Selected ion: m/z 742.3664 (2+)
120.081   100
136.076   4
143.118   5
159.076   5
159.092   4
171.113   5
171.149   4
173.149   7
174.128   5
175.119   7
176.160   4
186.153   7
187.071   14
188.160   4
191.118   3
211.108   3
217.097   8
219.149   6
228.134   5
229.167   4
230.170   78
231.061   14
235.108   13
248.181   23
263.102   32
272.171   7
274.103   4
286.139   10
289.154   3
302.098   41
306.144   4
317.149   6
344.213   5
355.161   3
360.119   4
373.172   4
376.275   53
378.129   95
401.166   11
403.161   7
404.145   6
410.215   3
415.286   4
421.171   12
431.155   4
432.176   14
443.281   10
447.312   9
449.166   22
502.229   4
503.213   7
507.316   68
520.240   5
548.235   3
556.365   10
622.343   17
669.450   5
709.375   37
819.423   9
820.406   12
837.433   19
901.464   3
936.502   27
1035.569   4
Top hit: FDDAVVQSDMK[+229.1629]
Chance of being right: 0.99
Lower-ranked matches: none found
Calculated mass: 1482.7227 Da
Error: -3.0 ppm
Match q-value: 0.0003
Protein's organism: Mus musculus
Neutral mass: 1482.718 Da
Peak annotations: F immonium = 120.081 | b(3) = 378.129 | intact tag = 230.170 | y(2) = 507.316 | y(1) = 376.275 | int DDA = 302.098 | y(4) = 709.375 | b(2) = 263.102 | y(6) = 936.502 | b(4) = 449.166 | y(5) = 837.433 | y(3) = 622.343 | int DA = 187.071 | int DD = 231.061 | a(2) = 235.108 | a(4) = 421.171 | y(5)-NH3 = 820.406 | int DDAV = 401.166 | int DAV = 286.139 | y(5)-H2O = 819.423 | int DA-CO = 159.076 | a(5) = 520.240 | int AV = 171.113 | int AV-CO = 143.118 | int VQ = 228.134 | b(4)-H2O = 431.155 | y(7) = 1035.569 | b(3)-H2O = 360.119 | y(5)-H2O 2+ = 410.215 | b(5) = 548.235

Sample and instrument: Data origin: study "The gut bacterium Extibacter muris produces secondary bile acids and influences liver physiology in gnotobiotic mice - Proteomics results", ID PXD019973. Material from Mus musculus was analysed. Enzymatic digestion was performed using trypsin. What were the spectra measured on? Q Exactive HF.